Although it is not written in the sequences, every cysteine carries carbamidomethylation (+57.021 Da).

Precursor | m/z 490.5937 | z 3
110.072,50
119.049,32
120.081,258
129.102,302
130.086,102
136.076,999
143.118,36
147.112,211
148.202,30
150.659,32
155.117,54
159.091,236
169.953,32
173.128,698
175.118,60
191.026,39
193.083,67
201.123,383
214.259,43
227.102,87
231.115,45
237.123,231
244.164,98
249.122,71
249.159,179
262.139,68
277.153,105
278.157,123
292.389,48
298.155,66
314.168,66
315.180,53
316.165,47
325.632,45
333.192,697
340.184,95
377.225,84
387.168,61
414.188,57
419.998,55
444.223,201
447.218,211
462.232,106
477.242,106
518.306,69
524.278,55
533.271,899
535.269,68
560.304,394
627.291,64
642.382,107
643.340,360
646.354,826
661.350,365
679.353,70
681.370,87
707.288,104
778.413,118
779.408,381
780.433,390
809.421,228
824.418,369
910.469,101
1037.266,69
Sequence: KSSSGLTYIAEWK
Estimated confidence: 0.99
Mods: none | Chemical formula: C67H104N16O21 | Theoretical neutral mass: 1468.7562 Da | Error: +2.1 ppm | Bonds covered: 8 of 12 | Taxon: Homo sapiens | Measured neutral mass: 1468.759 Da
Explained peaks:
- y1 +K, 147.112
- y2 +W, 333.192
- y3 +E, 462.232
- y4 +A, 533.271
- y5 +I, 646.354
- y6 +Y, 809.421
- y7 +T, 910.469
- b5, 447.218
- b6 +L, 560.304
- b7 +T, 661.350
- b8 +Y, 824.418
- y1-H2O, 129.102
- y1-NH3, 130.086
- y2-H2O, 315.180
- y2-NH3, 316.165
- y3-H2O, 444.223
- b7-H2O, 643.340
- int(YI-CO), 249.159
- int(YI), 277.153
- int(IAE), 314.168
- int(AEW), 387.168
- imm(Y), 136.076
- imm(W), 159.091

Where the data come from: The material is from Homo sapiens. Proteins were cut into peptides with trypsin. The experiment used HCD for fragmentation.